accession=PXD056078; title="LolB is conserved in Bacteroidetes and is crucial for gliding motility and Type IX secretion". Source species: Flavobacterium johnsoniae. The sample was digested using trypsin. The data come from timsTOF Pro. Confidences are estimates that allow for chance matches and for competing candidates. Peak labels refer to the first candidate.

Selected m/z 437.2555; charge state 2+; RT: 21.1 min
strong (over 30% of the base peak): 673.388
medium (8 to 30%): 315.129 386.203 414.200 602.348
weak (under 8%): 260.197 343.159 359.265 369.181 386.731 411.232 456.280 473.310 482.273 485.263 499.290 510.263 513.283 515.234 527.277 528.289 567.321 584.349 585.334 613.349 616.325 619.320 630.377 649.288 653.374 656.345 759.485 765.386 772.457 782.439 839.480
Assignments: [(260.197, "y2 +LK"), (359.265, "y3 +V"), (473.310, "y4 +N"), (602.348, "y5 +E"), (673.388, "y6 +A"), (772.457, "y7 +V"), (386.731, "y7^2"), (456.280, "y4-NH3"), (315.129, "internal AEN"), (343.159, "internal ENV"), (414.200, "internal VAEN")]
Match: TVAENVLK
Estimated confidence: almost certain
Molecular formula: C38H68N10O13
Monoisotopic mass: 872.4967 Da
Precursor error: -0.3 ppm
Intensity explained: 74%
Cleavages seen: 6 of 7
Organism: Flavobacterium johnsoniae